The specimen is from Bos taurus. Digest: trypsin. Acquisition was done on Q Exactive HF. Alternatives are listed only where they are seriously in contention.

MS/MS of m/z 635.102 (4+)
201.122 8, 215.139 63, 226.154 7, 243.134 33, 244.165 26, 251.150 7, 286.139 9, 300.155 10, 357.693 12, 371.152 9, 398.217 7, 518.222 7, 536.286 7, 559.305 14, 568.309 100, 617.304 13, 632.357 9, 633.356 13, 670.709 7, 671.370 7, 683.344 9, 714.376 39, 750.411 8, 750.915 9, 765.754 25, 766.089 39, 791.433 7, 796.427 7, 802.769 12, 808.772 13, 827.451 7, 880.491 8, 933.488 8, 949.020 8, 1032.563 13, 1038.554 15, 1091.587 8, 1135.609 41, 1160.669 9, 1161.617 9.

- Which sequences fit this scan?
  - IEGLDIHFIHVKPPNLPSGQTPK	99%

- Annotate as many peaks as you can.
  {"a2": 215.139, "y2-H2O": 226.154, "b2": 243.134, "y2": 244.165, "int(IH)": 251.150, "int(GLD)": 286.139, "b3": 300.155, "y7^2": 357.693, "int(IHF)": 398.217, "y11-H2O^2": 559.305, "y11^2": 568.309, "y12^2": 632.357, "y18^3": 670.709, "y7": 714.376, "b13^2": 750.411, "b13^2+i": 750.915, "y21^3": 765.754, "y21^3+i": 766.089, "y22^3": 808.772, "y8": 827.451, "y16^2": 880.491, "y17^2": 949.020, "b9": 1038.554, "y11": 1135.609}

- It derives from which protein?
  Epoxide hydrolase 1 (EPHX1, A0A3Q1M9R4), residues 179 to 201.

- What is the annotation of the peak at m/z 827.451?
  The identity of the m/z 827.451 peak is y8: the last 8 residues (LPSGQTPK), charge 1+.

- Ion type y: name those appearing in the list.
  y2, y7, y8, y11, y12, y16, y17, y18, y21 and y22.

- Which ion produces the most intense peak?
  m/z 568.309 is labelled y11^2, which refers to the last 11 residues (PPNLPSGQTPK), charge 2+.